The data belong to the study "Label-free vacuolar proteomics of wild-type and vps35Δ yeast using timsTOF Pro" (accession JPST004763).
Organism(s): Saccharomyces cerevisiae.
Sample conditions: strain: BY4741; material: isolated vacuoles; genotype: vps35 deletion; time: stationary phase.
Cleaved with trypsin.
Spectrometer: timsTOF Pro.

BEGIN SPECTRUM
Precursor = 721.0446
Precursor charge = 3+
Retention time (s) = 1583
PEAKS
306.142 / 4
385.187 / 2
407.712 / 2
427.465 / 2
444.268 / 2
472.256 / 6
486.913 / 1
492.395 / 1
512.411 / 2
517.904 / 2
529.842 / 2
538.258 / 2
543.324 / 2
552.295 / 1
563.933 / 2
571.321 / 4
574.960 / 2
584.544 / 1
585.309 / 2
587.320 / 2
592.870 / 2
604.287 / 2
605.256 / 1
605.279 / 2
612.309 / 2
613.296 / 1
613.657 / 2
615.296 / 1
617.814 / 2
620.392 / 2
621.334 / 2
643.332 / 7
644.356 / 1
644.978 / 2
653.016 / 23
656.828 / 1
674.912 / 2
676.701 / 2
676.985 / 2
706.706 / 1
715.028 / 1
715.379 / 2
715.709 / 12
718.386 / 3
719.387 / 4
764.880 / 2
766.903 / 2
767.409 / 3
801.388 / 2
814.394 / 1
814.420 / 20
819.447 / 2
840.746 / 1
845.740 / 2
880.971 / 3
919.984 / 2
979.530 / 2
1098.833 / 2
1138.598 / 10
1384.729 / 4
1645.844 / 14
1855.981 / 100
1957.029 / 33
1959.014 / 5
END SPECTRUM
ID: GFTPINFVFPNLPLEHYR
How sure: probable, 90%
Other candidates: none
PTMs: none
Elemental formula: C105H149N25O25
Mass error: -1.7 ppm
Explained intensity: 71%
Cleavages seen: 8 of 17
From protein: Lanosterol 14-alpha demethylase CYP51 (ERG11, P10614)
Marked peaks:
- 604.287: y4
- 814.420: y6 +PL
- 407.712: y6++
- 1138.598: y9 +PNL
- 643.332: y10++ +F
- 1384.729: y11 +V
- 1645.844: y13 +NF
- 1855.981: y15 +PI
- 1957.029: y16 +T
- 653.016: y16+++
- 306.142: b3 +GFT
- 919.984: y15-NH3++
- 385.187: b4-H2O
- 612.309: b6-H2O
- 613.296: b6-NH3
- 715.379: precursor-NH3+++
- 472.256: int PINF
- 571.321: int PINFV
- 718.386: int PINFVF